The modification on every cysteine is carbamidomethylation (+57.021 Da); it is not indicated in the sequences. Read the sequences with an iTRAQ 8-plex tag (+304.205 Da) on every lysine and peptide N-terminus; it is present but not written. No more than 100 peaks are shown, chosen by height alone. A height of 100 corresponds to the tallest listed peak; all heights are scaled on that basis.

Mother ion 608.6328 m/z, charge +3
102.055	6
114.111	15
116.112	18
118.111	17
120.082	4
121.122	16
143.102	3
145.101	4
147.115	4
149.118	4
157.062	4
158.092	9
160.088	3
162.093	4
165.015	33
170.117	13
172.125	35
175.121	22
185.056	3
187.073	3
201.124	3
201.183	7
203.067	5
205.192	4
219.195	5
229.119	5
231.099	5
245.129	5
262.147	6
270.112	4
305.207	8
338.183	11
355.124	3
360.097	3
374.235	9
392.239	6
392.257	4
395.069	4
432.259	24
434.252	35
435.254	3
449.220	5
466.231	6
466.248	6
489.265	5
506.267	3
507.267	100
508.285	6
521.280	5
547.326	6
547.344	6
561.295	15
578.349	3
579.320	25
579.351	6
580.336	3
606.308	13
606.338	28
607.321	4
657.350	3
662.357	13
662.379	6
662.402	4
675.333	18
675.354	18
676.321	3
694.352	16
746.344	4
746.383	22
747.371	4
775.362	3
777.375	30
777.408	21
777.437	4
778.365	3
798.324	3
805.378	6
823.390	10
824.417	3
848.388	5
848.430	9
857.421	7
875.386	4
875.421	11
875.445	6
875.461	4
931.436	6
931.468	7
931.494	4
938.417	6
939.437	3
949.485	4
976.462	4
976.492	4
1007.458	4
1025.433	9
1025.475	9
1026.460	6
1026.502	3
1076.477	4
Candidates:
- ELDDATEANEGLSR [99%]
Mass error: -4.7 ppm; Source protein: Myosin heavy chain 10 (MYH10, A0ABI7Z1Y0); Position in protein: 1927-1940; Species: Felis catus; Precursor neutral mass: 1822.877 Da; Residues whose order the peaks leave open: G11-L12
Fragment annotation:
175.121 → y1
262.147 → y2
432.259 → y4
561.295 → y5
675.333 → y6
746.383 → y7
875.421 → y8
976.462 → y9
434.252 → b1
547.344 → b2
662.357 → b3
777.408 → b4
848.430 → b5
949.485 → b6
158.092 → y1-17
245.129 → y2-17
857.421 → y8-18
931.468 → b6-18
102.055 → immonium E
114.111 → tag reporter
116.112 → tag reporter
118.111 → tag reporter
121.122 → tag reporter
435.254 → b1 isotope

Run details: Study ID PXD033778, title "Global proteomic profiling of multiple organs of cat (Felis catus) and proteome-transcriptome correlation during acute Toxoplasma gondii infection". The specimen is from Felis catus. Sample details: time: 7 days post-infection. enzyme=trypsin. MS/MS acquired on TripleTOF 5600.